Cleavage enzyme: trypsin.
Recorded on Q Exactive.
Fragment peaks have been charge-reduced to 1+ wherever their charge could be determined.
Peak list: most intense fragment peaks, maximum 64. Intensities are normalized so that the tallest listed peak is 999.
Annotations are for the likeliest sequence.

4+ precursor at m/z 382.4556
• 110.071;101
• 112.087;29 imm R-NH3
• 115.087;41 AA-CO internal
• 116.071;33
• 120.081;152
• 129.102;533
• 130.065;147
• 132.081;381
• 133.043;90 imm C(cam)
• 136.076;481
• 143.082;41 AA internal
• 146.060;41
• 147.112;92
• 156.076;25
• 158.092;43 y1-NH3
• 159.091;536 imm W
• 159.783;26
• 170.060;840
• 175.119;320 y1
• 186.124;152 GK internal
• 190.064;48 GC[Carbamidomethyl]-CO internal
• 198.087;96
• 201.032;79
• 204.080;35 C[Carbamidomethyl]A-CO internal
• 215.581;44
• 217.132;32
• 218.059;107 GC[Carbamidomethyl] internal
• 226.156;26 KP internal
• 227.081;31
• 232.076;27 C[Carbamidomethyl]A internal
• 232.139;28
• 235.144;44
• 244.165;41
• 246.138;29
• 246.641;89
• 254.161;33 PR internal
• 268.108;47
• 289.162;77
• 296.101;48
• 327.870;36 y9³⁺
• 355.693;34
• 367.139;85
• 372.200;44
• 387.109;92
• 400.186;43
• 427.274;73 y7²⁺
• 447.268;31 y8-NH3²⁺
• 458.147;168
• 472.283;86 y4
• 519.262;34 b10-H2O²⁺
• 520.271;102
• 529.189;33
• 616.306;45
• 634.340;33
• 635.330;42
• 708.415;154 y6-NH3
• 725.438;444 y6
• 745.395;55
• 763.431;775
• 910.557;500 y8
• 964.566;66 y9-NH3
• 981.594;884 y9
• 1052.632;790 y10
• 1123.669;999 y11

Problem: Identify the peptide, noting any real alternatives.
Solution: WGC[Carbamidomethyl]AAAGKPRPTVR
Certainty: confident, 99%
Close rivals: none found

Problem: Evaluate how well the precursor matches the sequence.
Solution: Theory gives m/z 382.4557; the error is then -0.2 ppm.

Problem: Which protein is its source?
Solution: Contactin-2 (CNTN2, Q02246), residues 346 to 359.

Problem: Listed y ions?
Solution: y1, y4, y6, y7, y8, y9, y10 and y11.

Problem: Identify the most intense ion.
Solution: m/z 1123.669 is labelled y11, which refers to the last 11 residues (AAAGKPRPTVR), charge 1+.